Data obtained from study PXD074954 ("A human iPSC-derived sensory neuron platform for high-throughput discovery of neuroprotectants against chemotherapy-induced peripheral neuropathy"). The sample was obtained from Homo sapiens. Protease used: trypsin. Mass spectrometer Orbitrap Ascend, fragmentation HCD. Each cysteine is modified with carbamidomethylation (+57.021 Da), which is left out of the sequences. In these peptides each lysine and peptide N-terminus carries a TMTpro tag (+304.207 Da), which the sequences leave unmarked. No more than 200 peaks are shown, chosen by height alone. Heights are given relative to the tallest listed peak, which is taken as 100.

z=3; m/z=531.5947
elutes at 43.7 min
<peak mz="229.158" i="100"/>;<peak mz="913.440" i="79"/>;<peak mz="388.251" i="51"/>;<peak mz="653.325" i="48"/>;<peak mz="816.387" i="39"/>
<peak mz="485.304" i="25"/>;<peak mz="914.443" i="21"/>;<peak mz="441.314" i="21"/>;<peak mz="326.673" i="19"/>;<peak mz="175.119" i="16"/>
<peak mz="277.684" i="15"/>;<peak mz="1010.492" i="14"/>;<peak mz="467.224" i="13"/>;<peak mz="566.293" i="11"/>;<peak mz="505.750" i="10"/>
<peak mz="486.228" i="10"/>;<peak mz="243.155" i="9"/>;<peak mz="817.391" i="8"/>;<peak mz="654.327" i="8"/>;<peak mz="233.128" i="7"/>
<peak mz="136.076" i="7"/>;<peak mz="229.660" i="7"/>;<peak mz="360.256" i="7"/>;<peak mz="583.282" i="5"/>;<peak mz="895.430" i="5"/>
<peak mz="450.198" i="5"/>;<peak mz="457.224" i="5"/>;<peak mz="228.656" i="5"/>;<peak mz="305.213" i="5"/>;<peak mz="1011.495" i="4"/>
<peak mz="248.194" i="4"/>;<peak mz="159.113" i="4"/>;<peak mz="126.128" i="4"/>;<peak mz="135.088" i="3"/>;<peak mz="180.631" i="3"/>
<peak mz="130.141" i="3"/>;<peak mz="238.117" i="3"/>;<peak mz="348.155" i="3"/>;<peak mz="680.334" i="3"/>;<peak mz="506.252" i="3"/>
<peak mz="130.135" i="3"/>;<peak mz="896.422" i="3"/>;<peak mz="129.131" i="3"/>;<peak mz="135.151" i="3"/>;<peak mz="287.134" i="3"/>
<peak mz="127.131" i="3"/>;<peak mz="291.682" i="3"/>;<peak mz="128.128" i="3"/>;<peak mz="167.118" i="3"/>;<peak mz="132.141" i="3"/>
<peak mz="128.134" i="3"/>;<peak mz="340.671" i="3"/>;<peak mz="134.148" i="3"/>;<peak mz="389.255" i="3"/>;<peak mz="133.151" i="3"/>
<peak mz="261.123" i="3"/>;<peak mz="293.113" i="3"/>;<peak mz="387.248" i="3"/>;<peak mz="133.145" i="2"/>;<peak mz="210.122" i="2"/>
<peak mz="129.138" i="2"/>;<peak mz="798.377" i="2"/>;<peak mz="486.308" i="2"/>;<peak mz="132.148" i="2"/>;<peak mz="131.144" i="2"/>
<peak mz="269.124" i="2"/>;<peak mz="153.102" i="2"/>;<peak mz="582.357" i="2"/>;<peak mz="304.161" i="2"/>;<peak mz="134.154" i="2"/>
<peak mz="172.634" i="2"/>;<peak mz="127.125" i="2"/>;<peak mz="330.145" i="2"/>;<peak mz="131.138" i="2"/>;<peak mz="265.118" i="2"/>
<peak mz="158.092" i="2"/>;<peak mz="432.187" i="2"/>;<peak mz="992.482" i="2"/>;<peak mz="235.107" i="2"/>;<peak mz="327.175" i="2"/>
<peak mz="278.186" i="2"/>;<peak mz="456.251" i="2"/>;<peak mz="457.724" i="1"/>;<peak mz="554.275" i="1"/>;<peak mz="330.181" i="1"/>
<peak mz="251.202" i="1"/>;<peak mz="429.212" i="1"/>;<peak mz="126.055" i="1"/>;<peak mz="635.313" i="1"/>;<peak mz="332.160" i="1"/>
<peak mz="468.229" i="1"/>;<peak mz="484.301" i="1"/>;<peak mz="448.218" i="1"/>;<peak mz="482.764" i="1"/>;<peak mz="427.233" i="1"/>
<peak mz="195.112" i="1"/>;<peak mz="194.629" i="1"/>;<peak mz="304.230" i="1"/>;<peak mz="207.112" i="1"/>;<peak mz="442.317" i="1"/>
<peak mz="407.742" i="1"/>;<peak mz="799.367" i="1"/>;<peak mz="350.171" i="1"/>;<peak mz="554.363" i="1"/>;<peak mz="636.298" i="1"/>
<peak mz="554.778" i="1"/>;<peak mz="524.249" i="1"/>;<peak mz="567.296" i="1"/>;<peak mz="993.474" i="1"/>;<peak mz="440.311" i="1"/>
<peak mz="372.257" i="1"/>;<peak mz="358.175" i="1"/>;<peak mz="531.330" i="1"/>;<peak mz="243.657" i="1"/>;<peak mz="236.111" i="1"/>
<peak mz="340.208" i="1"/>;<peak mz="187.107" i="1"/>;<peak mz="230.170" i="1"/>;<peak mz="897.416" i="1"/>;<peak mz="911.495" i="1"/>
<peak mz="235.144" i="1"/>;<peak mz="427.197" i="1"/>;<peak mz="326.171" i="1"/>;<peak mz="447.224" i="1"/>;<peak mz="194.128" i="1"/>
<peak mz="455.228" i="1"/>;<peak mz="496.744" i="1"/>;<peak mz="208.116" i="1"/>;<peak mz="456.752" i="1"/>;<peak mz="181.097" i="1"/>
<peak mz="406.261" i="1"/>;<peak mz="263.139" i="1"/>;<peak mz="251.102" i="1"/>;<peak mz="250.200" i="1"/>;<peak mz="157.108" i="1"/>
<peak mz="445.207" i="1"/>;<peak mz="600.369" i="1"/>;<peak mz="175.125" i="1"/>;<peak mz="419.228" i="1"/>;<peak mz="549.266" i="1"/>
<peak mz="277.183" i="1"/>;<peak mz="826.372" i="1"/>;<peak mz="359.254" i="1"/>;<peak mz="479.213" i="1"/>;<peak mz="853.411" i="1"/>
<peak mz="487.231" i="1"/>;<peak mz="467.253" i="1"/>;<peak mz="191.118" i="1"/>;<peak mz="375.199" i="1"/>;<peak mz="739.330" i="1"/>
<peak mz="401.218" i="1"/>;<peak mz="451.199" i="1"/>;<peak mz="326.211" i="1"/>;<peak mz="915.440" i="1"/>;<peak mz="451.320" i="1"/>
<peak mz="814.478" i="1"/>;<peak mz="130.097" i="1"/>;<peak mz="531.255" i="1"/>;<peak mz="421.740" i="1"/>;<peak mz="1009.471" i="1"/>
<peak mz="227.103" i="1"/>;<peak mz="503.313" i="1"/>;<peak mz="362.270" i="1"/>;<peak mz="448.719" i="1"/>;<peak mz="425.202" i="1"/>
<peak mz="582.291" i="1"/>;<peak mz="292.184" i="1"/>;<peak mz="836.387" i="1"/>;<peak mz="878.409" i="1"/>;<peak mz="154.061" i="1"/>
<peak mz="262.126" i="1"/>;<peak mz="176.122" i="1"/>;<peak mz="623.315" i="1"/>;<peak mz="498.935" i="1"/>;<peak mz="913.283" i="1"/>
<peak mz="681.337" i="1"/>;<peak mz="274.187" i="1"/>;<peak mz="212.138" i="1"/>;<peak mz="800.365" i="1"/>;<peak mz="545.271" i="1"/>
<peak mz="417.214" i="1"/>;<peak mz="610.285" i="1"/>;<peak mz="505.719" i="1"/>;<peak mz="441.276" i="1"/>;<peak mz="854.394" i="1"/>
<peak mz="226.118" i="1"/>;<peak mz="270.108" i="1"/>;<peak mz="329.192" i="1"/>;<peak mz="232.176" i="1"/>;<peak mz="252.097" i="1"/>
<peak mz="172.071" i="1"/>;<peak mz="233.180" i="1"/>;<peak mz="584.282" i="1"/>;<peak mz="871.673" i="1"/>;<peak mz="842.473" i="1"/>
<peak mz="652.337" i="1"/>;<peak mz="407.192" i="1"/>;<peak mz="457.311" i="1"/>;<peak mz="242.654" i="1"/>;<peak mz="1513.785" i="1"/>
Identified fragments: 175.12 y1, 304.16 y2, 467.22 y3, 566.29 y4, 653.33 y5, 816.39 y6, 913.44 y7, 457.22 y7²⁺, 1010.49 y8, 505.75 y8²⁺, 554.28 y9²⁺, 486.23 b1, 583.28 b2, 680.33 b3, 157.11 y1-H2O, 158.09 y1-NH3, 287.13 y2-NH3, 450.20 y3-NH3, 549.27 y4-NH3, 635.31 y5-H2O, 636.30 y5-NH3, 798.38 y6-H2O, 799.37 y6-NH3, 895.43 y7-H2O, 896.42 y7-NH3, 448.22 y7-H2O²⁺, 992.48 y8-H2O, 496.74 y8-H2O²⁺, 545.27 y9-H2O²⁺, 485.30 b2-H3PO4, 582.36 b3-H3PO4, 842.47 b5-H3PO4, 1009.47 b6-H2O, 652.34 a3, 498.94 p-H3PO4³⁺, 159.11 SV-CO internal, 167.12 PP-CO internal, 187.11 SV internal, 195.11 PP internal, 233.13 PY-CO internal, 235.14 VY-CO internal, 251.10 YS internal, 261.12 PY internal, 263.14 VY internal, 265.12 YE-CO internal, 293.11 YE internal, 330.15 PYS-H2O internal, 332.16 YSV-H2O internal, 348.16 PYS internal, 350.17 YSV internal, 358.18 PPY internal, 445.21 PPYS internal, 447.22 PYSV internal, 455.23 PPPY internal, 479.21 SVYE internal, 610.29 PYSVY internal, 739.33 PYSVYE internal, 136.08 Imm-Y, 305.21 whole tag, 126.13 reporter, 127.13 reporter, 127.13 reporter, 128.13 reporter, 128.13 reporter, 129.13 reporter, 129.14 reporter, 130.14 reporter, 130.14 reporter, 131.14 reporter, 131.14 reporter, 132.14 reporter, 132.15 reporter, 133.15 reporter, 133.15 reporter, 134.15 reporter, 134.15 reporter, 135.15 reporter, 176.12 y1 iso1, 262.13 PY internal iso1, 448.72 y7-H2O²⁺ iso1, 451.20 y3-NH3 iso1, 457.72 y7²⁺ iso1, 468.23 y3 iso1, 486.31 b2-H3PO4 iso1, 487.23 b1 iso1, 506.25 y8²⁺ iso1, 554.78 y9²⁺ iso1, 567.30 y4 iso1, 584.28 b2 iso1, 654.33 y5 iso1, 681.34 b3 iso1, 800.37 y6-NH3 iso1, 817.39 y6 iso1, 914.44 y7 iso1, 915.44 y7 iso2, 1011.50 y8 iso1
Best match: T(+79.97)PPPYSVYER
Confidence: 0.99
Not ruled out: none
Molecular formula: C64[13C]7H107N14[15N]2O23P
Precursor mass error: +0.9 ppm
Intensity explained: 59%
Cleavages seen: 9 of 9
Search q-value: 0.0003
Observed mass: 1591.762 Da